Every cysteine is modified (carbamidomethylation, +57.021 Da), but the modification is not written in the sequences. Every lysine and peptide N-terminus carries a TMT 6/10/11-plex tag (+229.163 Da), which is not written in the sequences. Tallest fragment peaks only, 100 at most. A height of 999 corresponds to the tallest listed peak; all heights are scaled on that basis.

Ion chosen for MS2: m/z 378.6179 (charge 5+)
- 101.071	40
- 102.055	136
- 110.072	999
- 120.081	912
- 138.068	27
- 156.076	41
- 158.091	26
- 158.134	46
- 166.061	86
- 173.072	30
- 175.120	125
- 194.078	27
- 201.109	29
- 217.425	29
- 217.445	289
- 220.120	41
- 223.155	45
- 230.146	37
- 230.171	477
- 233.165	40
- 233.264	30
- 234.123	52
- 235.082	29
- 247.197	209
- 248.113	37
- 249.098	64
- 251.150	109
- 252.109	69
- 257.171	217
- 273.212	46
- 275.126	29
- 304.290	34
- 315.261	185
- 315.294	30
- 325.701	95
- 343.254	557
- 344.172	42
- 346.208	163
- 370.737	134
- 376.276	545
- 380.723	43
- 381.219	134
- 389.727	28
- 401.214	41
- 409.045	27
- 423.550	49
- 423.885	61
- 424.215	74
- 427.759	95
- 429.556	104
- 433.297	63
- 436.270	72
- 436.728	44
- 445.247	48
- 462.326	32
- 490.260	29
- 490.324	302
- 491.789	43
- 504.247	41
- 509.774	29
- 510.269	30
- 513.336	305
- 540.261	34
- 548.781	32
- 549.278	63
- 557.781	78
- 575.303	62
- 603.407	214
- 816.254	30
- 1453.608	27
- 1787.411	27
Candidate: LFIHNQEQHHK
Reliability: 0.99
Other candidates: -
Molecular formula: C80[13C]8H135N23[15N]2O21; Bonds covered: 10 of 10; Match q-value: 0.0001; Observed mass: 1888.053 Da; Residues the ladder does not order: none
Peak labels: 376.276: y1 +K, 513.336: y2 +H, 257.171: y2++, 325.701: y3++ +H, 389.727: y4++ +Q, 575.303: y7++ +NQE, 429.556: y8+++ +H, 343.254: b1 +L, 490.324: b2 +F, 603.407: b3 +I, 370.737: b4++ +H, 427.759: b5++ +N, 491.789: b6++ +Q, 381.219: y4-NH3++, 445.247: y5-H2O++, 315.261: a1, 462.326: a2, 223.155: internal-IH-CO, 251.150: internal-IH, 252.109: internal-HN, 275.126: internal-HH, 101.071: immonium Q, 102.055: immonium E, 110.072: immonium H, 120.081: immonium F, 230.171: tag ion

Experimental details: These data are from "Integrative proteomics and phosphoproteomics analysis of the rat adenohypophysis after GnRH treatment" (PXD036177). The sample analysed here came from Rattus norvegicus. Conditions of this sample: material: adenohypophysis; multiplexed conditions: negative control and GnRH (gonadorelin) treated. The digesting enzyme was trypsin. Mass spectrometer Q Exactive HF, fragmentation HCD.